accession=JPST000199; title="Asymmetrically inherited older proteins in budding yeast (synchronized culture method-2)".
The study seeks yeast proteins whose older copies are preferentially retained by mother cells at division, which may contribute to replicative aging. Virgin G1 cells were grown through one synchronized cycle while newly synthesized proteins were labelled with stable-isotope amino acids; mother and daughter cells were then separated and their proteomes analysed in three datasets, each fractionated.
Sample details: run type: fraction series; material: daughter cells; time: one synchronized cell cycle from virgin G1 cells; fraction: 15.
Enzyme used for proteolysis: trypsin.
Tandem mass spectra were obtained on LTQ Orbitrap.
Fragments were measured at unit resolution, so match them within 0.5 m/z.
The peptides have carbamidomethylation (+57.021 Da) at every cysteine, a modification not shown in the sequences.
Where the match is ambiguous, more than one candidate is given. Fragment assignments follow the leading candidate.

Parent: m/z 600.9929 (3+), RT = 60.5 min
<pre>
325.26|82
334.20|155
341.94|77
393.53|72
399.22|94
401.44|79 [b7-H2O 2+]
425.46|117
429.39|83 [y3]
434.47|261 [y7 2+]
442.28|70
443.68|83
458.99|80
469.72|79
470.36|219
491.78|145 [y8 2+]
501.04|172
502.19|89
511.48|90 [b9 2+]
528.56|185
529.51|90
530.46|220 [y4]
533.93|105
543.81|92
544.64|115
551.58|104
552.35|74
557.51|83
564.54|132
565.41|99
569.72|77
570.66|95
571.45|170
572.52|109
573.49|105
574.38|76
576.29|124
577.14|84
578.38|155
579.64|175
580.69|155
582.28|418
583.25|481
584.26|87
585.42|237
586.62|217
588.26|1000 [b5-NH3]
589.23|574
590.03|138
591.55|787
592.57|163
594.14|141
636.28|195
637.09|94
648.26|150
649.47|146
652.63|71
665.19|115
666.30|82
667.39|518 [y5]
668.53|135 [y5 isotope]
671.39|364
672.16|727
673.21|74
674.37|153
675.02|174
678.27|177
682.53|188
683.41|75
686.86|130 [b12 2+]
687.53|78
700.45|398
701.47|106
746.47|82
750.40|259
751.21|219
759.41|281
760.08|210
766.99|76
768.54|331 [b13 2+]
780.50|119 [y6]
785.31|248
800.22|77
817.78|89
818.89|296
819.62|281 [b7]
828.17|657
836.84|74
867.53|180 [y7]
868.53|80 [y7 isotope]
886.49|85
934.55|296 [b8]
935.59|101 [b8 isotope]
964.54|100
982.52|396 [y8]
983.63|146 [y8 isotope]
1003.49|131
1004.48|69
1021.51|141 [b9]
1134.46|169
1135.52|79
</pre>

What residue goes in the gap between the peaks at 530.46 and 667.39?
Peak-to-peak difference 136.93; matches histidine (H), residue mass 137.06.

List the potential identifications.
#1 R(+6)NQAETLDSIHTYLK(+6) (confident)

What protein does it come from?
Uncharacterized protein YLR287C (YLR287C, Q05881), residues 273 to 287.

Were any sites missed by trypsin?
There are none.